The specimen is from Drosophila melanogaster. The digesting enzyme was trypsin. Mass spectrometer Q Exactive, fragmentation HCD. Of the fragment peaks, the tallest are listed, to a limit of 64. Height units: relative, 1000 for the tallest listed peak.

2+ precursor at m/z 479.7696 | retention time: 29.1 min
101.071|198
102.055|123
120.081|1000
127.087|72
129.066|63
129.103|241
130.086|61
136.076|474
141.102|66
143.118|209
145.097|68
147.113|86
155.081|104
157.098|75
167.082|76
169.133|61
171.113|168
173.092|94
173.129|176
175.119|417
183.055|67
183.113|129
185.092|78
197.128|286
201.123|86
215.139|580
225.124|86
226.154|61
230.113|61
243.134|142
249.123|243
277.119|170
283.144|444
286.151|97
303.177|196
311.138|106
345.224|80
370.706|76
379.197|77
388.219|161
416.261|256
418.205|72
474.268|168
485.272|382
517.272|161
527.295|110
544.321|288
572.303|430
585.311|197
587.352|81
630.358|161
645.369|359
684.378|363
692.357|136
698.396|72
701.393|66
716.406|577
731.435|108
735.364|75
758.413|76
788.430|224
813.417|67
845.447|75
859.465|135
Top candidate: VASNIEAVR
Confidence: 98%
Alternative assignments: none found
Mods: none
Calculated monoisotopic mass: 957.5243 Da
Precursor error: +0.3 ppm
Share of listed intensity explained: 18%
Bonds covered: 7 of 8
Fragment matches:
175.119: y1
345.224: y3
474.268: y4
587.352: y5
701.393: y6
788.430: y7
859.465: y8
171.113: b2
485.272: b5
143.118: a2
102.055: immonium E
Probable second peptide in the scan: ELATQIQR (2+), giving b2 243.134, y2 303.177, y3 416.261, y4 544.321, y5 645.369, y6 716.406